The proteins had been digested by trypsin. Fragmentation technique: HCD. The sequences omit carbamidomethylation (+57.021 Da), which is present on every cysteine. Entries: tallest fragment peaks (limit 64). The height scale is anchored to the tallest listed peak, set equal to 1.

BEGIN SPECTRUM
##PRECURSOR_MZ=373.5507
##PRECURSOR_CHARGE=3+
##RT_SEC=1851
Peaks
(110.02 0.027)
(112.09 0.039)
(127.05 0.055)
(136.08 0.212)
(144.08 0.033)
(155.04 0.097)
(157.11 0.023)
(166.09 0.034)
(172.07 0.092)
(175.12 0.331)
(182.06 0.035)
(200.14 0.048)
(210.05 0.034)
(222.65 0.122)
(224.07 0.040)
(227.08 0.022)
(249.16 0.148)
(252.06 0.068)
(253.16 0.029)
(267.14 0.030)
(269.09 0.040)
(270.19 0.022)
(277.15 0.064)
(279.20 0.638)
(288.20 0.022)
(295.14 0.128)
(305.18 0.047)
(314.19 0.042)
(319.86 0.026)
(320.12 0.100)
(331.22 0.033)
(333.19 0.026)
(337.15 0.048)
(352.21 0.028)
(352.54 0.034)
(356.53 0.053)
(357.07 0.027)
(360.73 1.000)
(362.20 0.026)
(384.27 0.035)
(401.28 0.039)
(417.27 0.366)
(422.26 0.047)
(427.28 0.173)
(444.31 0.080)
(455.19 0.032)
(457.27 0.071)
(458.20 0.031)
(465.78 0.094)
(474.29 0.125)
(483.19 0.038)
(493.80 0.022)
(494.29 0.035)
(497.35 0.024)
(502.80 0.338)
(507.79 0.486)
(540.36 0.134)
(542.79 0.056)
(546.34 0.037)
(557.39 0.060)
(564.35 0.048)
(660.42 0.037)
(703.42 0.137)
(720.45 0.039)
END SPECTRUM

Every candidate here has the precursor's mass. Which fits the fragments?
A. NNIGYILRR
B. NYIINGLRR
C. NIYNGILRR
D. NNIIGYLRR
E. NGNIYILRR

E, NGNIYILRR. Number of matched b and y ions: 9 for A, 5 for B, 7 for C, 5 for D and 12 for E.

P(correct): 99%
Labelled peaks: {"112.09": "Imm-R-NH3", "136.08": "Imm-Y", "144.08": "a2+", "155.04": "b2-NH3+", "157.11": "y1-H2O+", "172.07": "b2+", "175.12": "y1+", "222.65": "y3++", "249.16": "internal IY-CO", "269.09": "b3-NH3+", "270.19": "internal LR", "277.15": "internal IY", "279.20": "y4++", "314.19": "y2-NH3+", "331.22": "y2+", "352.21": "y5-NH3++", "360.73": "y5++", "417.27": "y6++", "427.28": "y3-NH3+", "444.31": "y3+", "465.78": "y7-NH3++", "474.29": "y7++", "494.29": "y8-NH3++", "502.80": "y8++", "540.36": "y4-NH3+", "546.34": "internal YILR", "557.39": "y4+", "703.42": "y5-NH3+", "720.45": "y5+"}